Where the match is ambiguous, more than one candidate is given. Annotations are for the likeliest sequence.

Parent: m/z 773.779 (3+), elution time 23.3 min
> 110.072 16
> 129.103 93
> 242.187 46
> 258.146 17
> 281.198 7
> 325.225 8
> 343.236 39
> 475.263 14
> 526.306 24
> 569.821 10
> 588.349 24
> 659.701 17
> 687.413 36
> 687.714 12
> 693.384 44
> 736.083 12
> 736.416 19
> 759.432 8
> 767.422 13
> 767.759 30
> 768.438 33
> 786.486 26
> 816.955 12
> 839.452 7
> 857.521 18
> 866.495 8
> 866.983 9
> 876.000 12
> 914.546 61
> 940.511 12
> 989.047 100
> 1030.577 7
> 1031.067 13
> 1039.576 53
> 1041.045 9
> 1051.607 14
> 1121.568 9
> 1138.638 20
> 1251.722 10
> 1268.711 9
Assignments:
y5	475.26
y6 +L	588.35
y7 +V	687.41
y8 +V	786.49
y9 +A	857.52
y10 +G	914.55
y11 +H	1051.61
y11++	526.31
y12 +S	1138.64
y12++	569.82
y13 +I	1251.72
y17++	876.00
y18++ +E	940.51
y19++ +P	989.05
y19+++	659.70
y20++ +T	1039.58
y20+++	693.38
y21+++ +K	736.08
b2 +IK	242.19
b3 +T	343.24
b11	1268.71
b14++ +HGA	767.42
b15++ +V	816.96
b16++ +V	866.50
b3-H2O	325.23
int(EK)	258.15
imm H	110.07
y21+++ isotope	736.42
Candidate peptides:
  IKTPEKELEISHGAVVLATGAR (confidence 0.99)
Formula: C102H175N29O32
Calculated mass: 2318.2958 Da
Backbone bonds with an ion: 14 of 21
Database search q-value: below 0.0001
Protein match: NADPH-dependent glutamate synthase beta chain (SAMN02745219_00786, A0A1M6CWT1)
Order taken from the database: K6-E9, A18-R22

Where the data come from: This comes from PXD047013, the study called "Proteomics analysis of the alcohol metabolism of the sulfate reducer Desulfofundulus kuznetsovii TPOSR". This one is from Desulfofundulus sp. TPOSR. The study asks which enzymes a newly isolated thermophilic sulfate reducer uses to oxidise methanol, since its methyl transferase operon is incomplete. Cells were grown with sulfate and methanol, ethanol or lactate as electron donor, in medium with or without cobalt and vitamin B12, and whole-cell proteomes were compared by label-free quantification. Experimental condition: strain: TPOSR (DSM 110707); genome: GCF_011393055.1; material: cells; treatment: lactate (20 mM) as electron donor; time: mid-exponential phase. Digestion: trypsin. How were the spectra acquired? On Orbitrap Exploris 480, using HCD.